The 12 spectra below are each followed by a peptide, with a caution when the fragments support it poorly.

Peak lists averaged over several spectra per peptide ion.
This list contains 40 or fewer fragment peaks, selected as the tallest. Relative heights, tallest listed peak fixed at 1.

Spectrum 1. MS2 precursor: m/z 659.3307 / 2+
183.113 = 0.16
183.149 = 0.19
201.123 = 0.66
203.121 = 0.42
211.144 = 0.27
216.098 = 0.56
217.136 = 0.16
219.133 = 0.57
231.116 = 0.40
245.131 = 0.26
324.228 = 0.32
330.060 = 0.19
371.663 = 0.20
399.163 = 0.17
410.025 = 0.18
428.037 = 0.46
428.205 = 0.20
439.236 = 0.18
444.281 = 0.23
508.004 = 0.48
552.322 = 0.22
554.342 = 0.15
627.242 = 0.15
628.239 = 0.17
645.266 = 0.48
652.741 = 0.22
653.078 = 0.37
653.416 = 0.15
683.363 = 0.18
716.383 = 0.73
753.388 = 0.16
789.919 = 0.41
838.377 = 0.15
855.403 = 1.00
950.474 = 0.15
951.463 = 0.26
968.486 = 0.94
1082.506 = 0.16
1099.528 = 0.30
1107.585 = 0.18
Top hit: SQSNPMPIIMVT (90%)
Calculated monoisotopic mass: 1316.6468 Da | Cleavages seen: 5 of 11 | Organism: Escherichia coli
Peak assignments:
| m/z | ion |
|---|---|
| 855.403 | b8 |
| 968.486 | b9 |
| 201.123 | y2-H2O |
| 219.133 | y2 |
| 216.098 | b2 |
| 645.266 | b6 |
| 203.121 | MV-CO internal |
| 231.116 | MV internal |
| 324.228 | PII internal |
| 1099.528 | b10 |
| 211.144 | PI internal |
| 951.463 | b9-NH3 |
| 245.131 | IM internal |
| 552.322 | PMPII internal |
| 183.149 | PI-CO internal |
| 683.363 | PMPIIM internal |
| 439.236 | PMPI internal |
| 399.163 | b4-H2O |
| 628.239 | b6-NH3 |
| 1082.506 | b10-NH3 |
| 217.136 | IM-CO internal |
| 950.474 | b9-H2O |
| 554.342 | PIIMV internal |
| 838.377 | b8-NH3 |

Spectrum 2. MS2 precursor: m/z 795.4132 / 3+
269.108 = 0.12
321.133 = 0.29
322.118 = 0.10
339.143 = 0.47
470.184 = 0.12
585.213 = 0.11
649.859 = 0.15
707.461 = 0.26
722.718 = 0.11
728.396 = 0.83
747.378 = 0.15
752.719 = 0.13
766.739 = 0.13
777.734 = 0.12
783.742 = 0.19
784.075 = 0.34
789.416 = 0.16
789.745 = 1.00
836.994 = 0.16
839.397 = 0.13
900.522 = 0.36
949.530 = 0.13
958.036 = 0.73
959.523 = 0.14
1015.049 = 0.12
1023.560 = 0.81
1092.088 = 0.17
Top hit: SNHMDQTHLQLSREPRPLPK (90%)
Calculated monoisotopic mass: 2383.2179 Da | Cleavages seen: 5 of 19 | Organism: Escherichia coli
Peak assignments:
| m/z | ion |
|---|---|
| 789.745 | precursor-NH3³⁺ |
| 728.396 | y18³⁺ |
| 1023.560 | y17²⁺ |
| 958.036 | y16²⁺ |
| 339.143 | b3 |
| 900.522 | y15²⁺ |
| 321.133 | b3-H2O |
| 707.461 | y6 |
| 1092.088 | y18²⁺ |
| 789.416 | precursor-H2O³⁺ |
| 839.397 | b14²⁺ |
| 949.530 | y16-NH3²⁺ |
| 269.108 | HM internal |
| 470.184 | b4 |
| 1015.049 | y17-NH3²⁺ |
| 585.213 | b5 |
| 322.118 | b3-NH3 |

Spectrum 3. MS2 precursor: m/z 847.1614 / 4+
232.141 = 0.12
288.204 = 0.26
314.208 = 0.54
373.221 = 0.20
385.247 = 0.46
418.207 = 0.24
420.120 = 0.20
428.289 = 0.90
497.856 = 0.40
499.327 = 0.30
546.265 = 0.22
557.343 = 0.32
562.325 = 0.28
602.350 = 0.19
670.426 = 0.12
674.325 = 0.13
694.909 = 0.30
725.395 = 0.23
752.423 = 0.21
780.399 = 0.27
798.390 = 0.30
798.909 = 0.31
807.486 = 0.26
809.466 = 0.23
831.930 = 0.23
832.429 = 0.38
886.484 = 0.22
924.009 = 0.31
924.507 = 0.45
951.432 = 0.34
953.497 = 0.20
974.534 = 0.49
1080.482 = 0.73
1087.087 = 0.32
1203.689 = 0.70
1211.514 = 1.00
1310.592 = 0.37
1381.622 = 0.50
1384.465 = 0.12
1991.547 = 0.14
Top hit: RLVH[+79.9663]TLNGS[+79.9663]GLAVGRTLVAVMENYQQADGR (40%); RLVH[+79.9663]TLNGSGLAVGRT[+79.9663]LVAVMENYQQADGR (30%); RLVH[+79.9663]T[+79.9663]LNGSGLAVGRTLVAVMENYQQADGR (20%)
Same sequence; the site is what is uncertain.
Organism: Escherichia coli
Peak assignments under the best match:
| m/z | ion |
|---|---|
| 1211.514 | y10 |
| 1080.482 | y9 |
| 314.208 | TLV internal |
| 1381.622 | y12 |
| 385.247 | TLVA internal |
| 1310.592 | y11 |
| 951.432 | y8 |
| 418.207 | y4 |
| 546.265 | y5 |
| 674.325 | y6 |
| 232.141 | y2 |

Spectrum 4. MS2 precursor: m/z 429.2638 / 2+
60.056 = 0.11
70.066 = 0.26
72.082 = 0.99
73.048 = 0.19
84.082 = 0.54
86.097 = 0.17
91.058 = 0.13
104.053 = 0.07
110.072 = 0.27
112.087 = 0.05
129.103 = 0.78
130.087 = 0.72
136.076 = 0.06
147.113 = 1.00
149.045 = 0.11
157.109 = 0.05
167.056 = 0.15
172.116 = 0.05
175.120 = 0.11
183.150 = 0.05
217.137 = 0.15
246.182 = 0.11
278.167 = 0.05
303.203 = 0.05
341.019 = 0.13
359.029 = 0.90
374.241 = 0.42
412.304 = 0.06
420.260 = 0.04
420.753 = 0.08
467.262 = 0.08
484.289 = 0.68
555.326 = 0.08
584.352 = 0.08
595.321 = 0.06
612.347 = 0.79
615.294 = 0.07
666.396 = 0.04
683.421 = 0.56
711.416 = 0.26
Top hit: RLVDAGVK (99%)
Calculated monoisotopic mass: 856.5131 Da | Cleavages seen: 4 of 7 | Organism: Escherichia coli
Peak assignments:
| m/z | ion |
|---|---|
| 147.113 | y1 |
| 72.082 | imm V |
| 612.347 | b6 |
| 129.103 | y1-H2O |
| 130.087 | y1-NH3 |
| 484.289 | b4 |
| 683.421 | a7 |
| 84.082 | imm K-NH3 |
| 374.241 | y4 |
| 711.416 | b7 |
| 86.097 | imm L/I |
| 246.182 | y2 |
| 584.352 | a6 |
| 467.262 | b4-NH3 |
| 555.326 | b5 |
| 420.753 | precursor-NH3²⁺ |
| 595.321 | b6-NH3 |
| 303.203 | y3 |
| 112.087 | imm R-NH3 |
| 278.167 | b5²⁺ |
| 420.260 | precursor-H2O²⁺ |

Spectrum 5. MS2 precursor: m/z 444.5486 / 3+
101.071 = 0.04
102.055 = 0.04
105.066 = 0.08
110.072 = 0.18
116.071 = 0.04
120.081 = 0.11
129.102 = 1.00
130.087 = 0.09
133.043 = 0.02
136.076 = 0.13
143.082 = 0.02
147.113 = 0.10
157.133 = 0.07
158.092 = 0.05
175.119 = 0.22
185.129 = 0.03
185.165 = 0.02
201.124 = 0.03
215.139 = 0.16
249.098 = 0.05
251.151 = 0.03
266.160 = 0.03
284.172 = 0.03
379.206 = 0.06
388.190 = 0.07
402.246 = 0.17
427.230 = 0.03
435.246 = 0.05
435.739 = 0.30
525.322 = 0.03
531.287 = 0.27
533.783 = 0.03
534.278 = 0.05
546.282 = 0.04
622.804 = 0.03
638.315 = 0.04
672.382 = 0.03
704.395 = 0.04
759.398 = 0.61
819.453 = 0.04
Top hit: SC[+57.0215]QHFFIQHK (99%)
Calculated monoisotopic mass: 1330.6241 Da | Cleavages seen: 5 of 9 | Organism: Escherichia coli
Peak assignments:
| m/z | ion |
|---|---|
| 129.102 | y1-H2O |
| 110.072 | imm H |
| 120.081 | imm F |
| 147.113 | y1 |
| 130.087 | y1-NH3 |
| 534.278 | y8-NH3²⁺ |
| 101.071 | imm Q |
| 819.453 | y6 |
| 284.172 | y2 |
| 672.382 | y5 |
| 266.160 | y2-H2O |
| 622.804 | y9²⁺ |
| 133.043 | imm C(cam) |

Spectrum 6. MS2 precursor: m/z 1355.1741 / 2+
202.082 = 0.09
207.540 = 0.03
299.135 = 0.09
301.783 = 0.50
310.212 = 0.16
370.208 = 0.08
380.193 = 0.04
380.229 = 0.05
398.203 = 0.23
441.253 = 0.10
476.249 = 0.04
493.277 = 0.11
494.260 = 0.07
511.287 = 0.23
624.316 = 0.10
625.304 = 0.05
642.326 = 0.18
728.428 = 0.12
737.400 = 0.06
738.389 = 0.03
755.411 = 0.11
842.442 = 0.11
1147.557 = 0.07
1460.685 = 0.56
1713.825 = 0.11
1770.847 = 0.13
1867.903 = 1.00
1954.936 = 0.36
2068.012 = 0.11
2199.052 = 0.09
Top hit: SNPVLMLSPGPGVPSEAGC[+57.0215]MPELLTR (90%)
Calculated monoisotopic mass: 2708.3336 Da | Cleavages seen: 12 of 25 | Organism: Escherichia coli
Peak assignments:
| m/z | ion |
|---|---|
| 1867.903 | y18 |
| 1460.685 | y13 |
| 1954.936 | y19 |
| 511.287 | b5 |
| 398.203 | b4 |
| 642.326 | b6 |
| 310.212 | PVL internal |
| 1770.847 | y17 |
| 728.428 | y6 |
| 493.277 | b5-H2O |
| 842.442 | b8 |
| 1713.825 | y16 |
| 2068.012 | y20 |
| 755.411 | b7 |
| 441.253 | PVLM internal |
| 624.316 | b6-H2O |
| 299.135 | b3 |
| 2199.052 | y21 |
| 202.082 | b2 |
| 370.208 | a4 |
| 494.260 | b5-NH3 |
| 1147.557 | y10 |
| 737.400 | b7-H2O |
| 625.304 | b6-NH3 |
| 380.193 | b4-H2O |
| 738.389 | b7-NH3 |

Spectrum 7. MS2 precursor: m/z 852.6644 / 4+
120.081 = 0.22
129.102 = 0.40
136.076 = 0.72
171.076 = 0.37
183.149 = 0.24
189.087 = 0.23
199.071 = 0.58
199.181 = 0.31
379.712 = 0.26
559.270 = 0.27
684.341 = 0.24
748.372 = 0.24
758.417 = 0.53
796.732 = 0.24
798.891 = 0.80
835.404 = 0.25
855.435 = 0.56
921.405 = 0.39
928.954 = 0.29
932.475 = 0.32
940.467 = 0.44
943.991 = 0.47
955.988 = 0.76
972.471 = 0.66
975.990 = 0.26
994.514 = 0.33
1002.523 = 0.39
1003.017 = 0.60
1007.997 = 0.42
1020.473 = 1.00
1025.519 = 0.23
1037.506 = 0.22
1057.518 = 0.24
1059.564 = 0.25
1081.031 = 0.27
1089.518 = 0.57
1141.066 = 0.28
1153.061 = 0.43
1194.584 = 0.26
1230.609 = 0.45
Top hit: SENAYRAEVPLYASM[+15.9949]LTQAMDYDRILAGSR (90%)
Calculated monoisotopic mass: 3406.6286 Da | Cleavages seen: 11 of 29
Peak assignments:
| m/z | ion |
|---|---|
| 1020.473 | b9 |
| 798.891 | y14²⁺ |
| 136.076 | imm Y |
| 972.471 | y17²⁺ |
| 199.071 | b2-H2O |
| 1089.518 | y19²⁺ |
| 855.435 | y15²⁺ |
| 1230.609 | b11 |
| 940.467 | y17-CH4SO²⁺ |
| 1007.997 | y18²⁺ |
| 921.405 | b8 |
| 928.954 | y16²⁺ |
| 559.270 | b10²⁺ |
| 1194.584 | y21²⁺ |
| 975.990 | y18-CH4SO²⁺ |
| 684.341 | y12²⁺ |
| 1057.518 | y19-CH4SO²⁺ |
| 796.732 | y21³⁺ |
| 748.372 | y13²⁺ |
| 189.087 | a2 |

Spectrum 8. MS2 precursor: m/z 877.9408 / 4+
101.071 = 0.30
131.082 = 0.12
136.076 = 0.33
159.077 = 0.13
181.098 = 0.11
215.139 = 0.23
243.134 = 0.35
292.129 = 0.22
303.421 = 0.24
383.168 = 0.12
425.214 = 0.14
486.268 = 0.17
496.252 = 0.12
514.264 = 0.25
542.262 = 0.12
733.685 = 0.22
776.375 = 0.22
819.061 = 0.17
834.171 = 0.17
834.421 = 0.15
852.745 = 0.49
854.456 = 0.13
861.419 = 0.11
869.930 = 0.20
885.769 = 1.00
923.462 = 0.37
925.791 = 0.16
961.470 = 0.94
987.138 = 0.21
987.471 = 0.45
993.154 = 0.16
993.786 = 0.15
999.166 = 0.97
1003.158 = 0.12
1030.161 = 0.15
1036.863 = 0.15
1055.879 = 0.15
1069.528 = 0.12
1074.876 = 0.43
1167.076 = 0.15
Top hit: SAQGGIINIVTQQPDSTPRGYIEGGVSSRDSYR (90%)
Calculated monoisotopic mass: 3507.7342 Da | Cleavages seen: 14 of 32
Peak assignments:
| m/z | ion |
|---|---|
| 885.769 | y24³⁺ |
| 999.166 | y27³⁺ |
| 961.470 | y26³⁺ |
| 852.745 | y23³⁺ |
| 1074.876 | y30³⁺ |
| 923.462 | y25³⁺ |
| 243.134 | IE internal |
| 136.076 | imm Y |
| 101.071 | imm Q |
| 514.264 | b6 |
| 215.139 | IE-CO internal |
| 733.685 | y20³⁺ |
| 776.375 | y21³⁺ |
| 486.268 | a6 |
| 819.061 | y22³⁺ |
| 1055.879 | y29³⁺ |
| 1036.863 | y28³⁺ |
| 425.214 | y3 |
| 159.077 | b2 |
| 131.082 | a2 |
| 496.252 | b6-H2O |
| 542.262 | y10²⁺ |
| 383.168 | b5-H2O |

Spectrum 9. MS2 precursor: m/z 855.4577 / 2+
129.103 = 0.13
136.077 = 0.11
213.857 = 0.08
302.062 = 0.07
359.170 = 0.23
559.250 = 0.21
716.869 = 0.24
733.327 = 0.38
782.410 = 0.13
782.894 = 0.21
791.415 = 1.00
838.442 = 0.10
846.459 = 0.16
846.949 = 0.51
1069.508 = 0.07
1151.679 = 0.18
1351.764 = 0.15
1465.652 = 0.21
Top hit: RSDAEPHYLPQLRK (90%)
Calculated monoisotopic mass: 1708.9009 Da | Cleavages seen: 4 of 13 | Organism: Escherichia coli
Peak assignments:
| m/z | ion |
|---|---|
| 846.949 | precursor-NH3²⁺ |
| 359.170 | b3 |
| 559.250 | b5 |
| 1151.679 | y9 |
| 846.459 | precursor-H2O²⁺ |
| 1351.764 | y11 |
| 782.410 | b13²⁺ |
| 129.103 | y1-H2O |
| 136.077 | imm Y |
| 1069.508 | b9 |

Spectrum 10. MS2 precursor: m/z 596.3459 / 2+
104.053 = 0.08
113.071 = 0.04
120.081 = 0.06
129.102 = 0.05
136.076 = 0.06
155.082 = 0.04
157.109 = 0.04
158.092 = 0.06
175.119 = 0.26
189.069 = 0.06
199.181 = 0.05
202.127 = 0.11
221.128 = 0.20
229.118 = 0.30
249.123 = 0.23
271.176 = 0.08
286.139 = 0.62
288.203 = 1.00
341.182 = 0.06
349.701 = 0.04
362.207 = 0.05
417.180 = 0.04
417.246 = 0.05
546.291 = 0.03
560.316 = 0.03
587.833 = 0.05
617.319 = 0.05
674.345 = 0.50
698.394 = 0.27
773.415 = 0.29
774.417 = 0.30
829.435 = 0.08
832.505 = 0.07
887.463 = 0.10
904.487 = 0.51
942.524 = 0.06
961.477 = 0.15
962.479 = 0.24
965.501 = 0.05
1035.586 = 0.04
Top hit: RFLSLTADLR (90%)
Calculated monoisotopic mass: 1190.6772 Da | Cleavages seen: 3 of 9 | Organism: Escherichia coli
Peak assignments:
| m/z | ion |
|---|---|
| 288.203 | y2 |
| 904.487 | b8 |
| 175.119 | y1 |
| 887.463 | b8-NH3 |
| 271.176 | y2-NH3 |
| 158.092 | y1-NH3 |
| 120.081 | imm F |
| 587.833 | precursor-NH3²⁺ |
| 1035.586 | y9 |
| 157.109 | y1-H2O |

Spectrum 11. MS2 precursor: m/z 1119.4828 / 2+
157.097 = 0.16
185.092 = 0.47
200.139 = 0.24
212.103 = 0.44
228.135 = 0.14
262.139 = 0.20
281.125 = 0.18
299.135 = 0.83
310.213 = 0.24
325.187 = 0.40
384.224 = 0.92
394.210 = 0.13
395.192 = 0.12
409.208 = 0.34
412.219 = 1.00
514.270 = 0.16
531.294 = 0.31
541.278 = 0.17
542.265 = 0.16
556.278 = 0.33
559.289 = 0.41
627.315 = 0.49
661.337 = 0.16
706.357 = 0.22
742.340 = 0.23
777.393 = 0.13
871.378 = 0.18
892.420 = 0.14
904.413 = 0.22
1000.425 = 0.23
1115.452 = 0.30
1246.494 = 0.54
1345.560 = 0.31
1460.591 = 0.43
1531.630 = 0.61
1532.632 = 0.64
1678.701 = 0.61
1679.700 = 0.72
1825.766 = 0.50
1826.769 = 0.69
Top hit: SPN[+0.9840]IFFADVMDEEDAFFDK (99%)
Calculated monoisotopic mass: 2236.9511 Da | Cleavages seen: 15 of 18 | Organism: Escherichia coli
Peak assignments:
| m/z | ion |
|---|---|
| 1679.700 | y14 13C |
| 1826.769 | y15 13C |
| 1532.632 | y13 13C |
| 1531.630 | y13 |
| 1678.701 | y14 |
| 1246.494 | y10 |
| 1825.766 | y15 |
| 627.315 | y5 |
| 185.092 | b2 |
| 1460.591 | y12 |
| 409.208 | y3 |
| 556.278 | y4 |
| 1345.560 | y11 |
| 1115.452 | y9 |
| 1000.425 | y8 |
| 742.340 | y6 |
| 262.139 | y2 |
| 871.378 | y7 |
| 542.265 | b5-H2O |
| 157.097 | a2 |
| 395.192 | b4-H2O |

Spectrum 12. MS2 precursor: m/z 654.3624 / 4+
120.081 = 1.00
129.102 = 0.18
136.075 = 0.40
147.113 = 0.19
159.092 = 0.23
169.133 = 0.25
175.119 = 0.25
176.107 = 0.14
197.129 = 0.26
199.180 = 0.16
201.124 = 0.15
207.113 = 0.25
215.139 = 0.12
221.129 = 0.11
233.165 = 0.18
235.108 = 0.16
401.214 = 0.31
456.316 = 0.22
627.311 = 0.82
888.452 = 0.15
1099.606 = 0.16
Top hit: SFVAQGVDAIFIAPVVATGWEPVLK (60%)
Peak assignments:
| m/z | ion |
|---|---|
| 120.081 | imm F |
| 207.113 | a2 |
| 159.092 | imm W |
| 456.316 | y4 |
| 147.113 | y1 |
| 129.102 | y1-H2O |
| 235.108 | b2 |
| 1099.606 | y10 |

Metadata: Sample species: Escherichia coli. Fragmentation by HCD.